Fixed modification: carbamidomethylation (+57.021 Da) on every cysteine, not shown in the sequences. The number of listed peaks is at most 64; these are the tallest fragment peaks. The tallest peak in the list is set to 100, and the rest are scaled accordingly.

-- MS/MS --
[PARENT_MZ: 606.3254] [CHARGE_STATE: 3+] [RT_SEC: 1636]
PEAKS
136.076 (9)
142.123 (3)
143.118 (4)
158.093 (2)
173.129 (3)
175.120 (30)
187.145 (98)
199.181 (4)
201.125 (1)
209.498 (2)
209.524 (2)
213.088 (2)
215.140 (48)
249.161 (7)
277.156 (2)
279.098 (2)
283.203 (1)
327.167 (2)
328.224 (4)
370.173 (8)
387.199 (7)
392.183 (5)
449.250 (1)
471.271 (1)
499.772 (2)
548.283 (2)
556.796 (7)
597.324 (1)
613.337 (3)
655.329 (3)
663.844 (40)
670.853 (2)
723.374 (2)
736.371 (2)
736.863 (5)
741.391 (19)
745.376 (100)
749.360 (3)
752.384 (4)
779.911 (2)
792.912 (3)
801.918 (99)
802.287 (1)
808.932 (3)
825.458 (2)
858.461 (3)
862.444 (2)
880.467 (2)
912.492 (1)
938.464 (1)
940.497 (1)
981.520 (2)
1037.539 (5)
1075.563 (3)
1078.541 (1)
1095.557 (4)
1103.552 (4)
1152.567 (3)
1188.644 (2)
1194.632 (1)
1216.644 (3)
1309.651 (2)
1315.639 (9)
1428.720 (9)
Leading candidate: TLIYDVNTRPSGIPDR [confident]
Molecular formula: C79H129N23O26
Matched intensity: 85%
Backbone bonds with an ion: 10 of 15
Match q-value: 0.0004
Order not shown by the fragments: D5-V6, P10-I13, P14-D15
Annotated peaks:
y13++: 745.376
y14++: 801.918
a2: 187.145
b2: 215.140
y12++: 663.844
y1: 175.120
y7: 741.391
imm. Y: 136.076
y3-NH3: 370.173
IY-CO internal: 249.161
y10++: 556.796
y3: 387.199
y13-NH3++: 736.863
IYD internal: 392.183
b3: 328.224
y10-NH3: 1095.557
y14-H2O++: 792.912
y15++: 858.461
y12-NH3++: 655.329
y9-NH3: 981.520
YD internal: 279.098
y9++: 499.772
y12-NH3: 1309.651
y10-NH3++: 548.283
y13-H2O++: 736.371
y8-NH3: 880.467
IY internal: 277.156
PD internal: 213.088
y1-NH3: 158.093
y8++: 449.250
y11-NH3: 1194.632
VNTR internal: 471.271
y11-H2O++: 597.324

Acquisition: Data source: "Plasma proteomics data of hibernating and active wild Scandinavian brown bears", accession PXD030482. Material from Ursus arctos arctos was analysed. EDTA plasma denatured with deoxycholate, reduced, alkylated, 50K MWCO filtration, permeate trypsin digested, StageTip desalted; nanoLC (C18, 60 min gradient) Q Exactive HF, data-dependent top-20 HCD, positive mode. Cleavage enzyme: trypsin. Fragmentation by HCD; spectra measured on Q Exactive HF.